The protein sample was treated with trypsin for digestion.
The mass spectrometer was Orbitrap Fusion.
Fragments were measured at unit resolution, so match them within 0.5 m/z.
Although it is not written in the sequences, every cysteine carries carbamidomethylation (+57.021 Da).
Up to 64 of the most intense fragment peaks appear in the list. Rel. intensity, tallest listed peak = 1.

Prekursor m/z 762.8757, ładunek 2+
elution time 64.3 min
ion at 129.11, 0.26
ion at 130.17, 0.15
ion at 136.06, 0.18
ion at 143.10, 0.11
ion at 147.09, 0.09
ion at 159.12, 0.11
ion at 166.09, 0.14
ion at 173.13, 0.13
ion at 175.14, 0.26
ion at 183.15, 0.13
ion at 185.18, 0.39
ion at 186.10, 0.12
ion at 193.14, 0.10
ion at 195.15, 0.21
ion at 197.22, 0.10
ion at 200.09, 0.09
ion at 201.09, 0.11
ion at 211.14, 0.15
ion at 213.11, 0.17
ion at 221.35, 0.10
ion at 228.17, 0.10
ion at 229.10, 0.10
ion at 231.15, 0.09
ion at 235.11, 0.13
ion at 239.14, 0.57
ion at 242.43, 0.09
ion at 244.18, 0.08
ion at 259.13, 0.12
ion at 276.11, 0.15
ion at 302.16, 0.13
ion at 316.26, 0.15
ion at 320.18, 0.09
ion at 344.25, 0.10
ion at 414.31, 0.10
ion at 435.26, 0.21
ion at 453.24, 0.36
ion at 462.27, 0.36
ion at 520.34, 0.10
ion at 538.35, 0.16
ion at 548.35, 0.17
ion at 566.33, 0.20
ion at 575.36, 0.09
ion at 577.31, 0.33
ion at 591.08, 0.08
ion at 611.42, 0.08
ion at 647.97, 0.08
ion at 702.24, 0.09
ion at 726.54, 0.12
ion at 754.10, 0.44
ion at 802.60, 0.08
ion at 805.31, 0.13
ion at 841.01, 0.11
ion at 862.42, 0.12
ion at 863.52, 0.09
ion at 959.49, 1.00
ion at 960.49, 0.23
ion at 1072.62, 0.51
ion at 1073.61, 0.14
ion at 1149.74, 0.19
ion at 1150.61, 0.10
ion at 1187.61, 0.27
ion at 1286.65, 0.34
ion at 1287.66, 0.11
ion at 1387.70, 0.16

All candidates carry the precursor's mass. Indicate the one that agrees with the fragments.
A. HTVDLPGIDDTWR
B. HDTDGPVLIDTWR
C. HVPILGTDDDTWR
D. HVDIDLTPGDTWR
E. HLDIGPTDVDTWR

A.

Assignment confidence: 0.99
Ions assigned: y8 959.49; b2 239.14; y9 1072.62; p-H2O++ 754.10; y3 462.27; b4 453.24; y11 1286.65; y4 577.31; y10 1187.61; y1 175.14; y8 isotope 960.49; b4-H2O 435.26; b5 566.33; b5-H2O 548.35; a5 538.35; y12 1387.70; a2 211.14; y9 isotope 1073.61; y6 805.31; y7 862.42; imm W 159.12; y11 isotope 1287.66; b3-H2O 320.18